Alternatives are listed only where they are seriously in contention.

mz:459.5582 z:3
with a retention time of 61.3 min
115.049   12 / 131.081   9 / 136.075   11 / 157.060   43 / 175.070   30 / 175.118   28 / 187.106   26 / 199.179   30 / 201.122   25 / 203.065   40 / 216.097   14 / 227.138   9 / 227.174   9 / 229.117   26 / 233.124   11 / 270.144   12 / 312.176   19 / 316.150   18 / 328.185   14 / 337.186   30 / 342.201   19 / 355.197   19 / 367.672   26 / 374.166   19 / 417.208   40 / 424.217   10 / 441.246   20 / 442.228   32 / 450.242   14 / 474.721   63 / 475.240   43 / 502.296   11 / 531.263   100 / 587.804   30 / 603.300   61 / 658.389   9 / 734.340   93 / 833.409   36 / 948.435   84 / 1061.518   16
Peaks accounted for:
- y1 +R, 175.12
- y2 +H, 312.18
- y3 +Y, 475.24
- y4 +Q, 603.30
- y5 +M, 734.34
- y5^2, 367.67
- y6 +V, 833.41
- y6^2, 417.21
- y7 +D, 948.44
- y7^2, 474.72
- y8 +L, 1061.52
- y8^2, 531.26
- y9^2 +I, 587.80
- b2 +SD, 203.07
- b3 +I, 316.15
- a2, 175.07
- internal IL-CO, 199.18
- internal DI-CO, 201.12
- internal IL, 227.17
- internal DI, 229.12
- internal LDV, 328.19
- internal DIL, 342.20
- Y immonium, 136.08
What it could be:
- SDILDVMQYHR | 99%
Mods: none
Theoretical neutral mass: 1375.6554 Da
Intensity explained: 74%
Cleavages seen: 9 of 10
Precursor neutral mass: 1375.653 Da

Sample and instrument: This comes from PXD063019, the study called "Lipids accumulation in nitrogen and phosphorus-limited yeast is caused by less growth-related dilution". Species listed for the study: Yarrowia lipolytica and Rhodotorula toruloides. Recorded for this sample: strain: IFO0880; material: cells; method: label-free data-dependent acquisition, Orbitrap Fusion Lumos. Cleavage enzyme: trypsin. Which fragmentation method? HCD.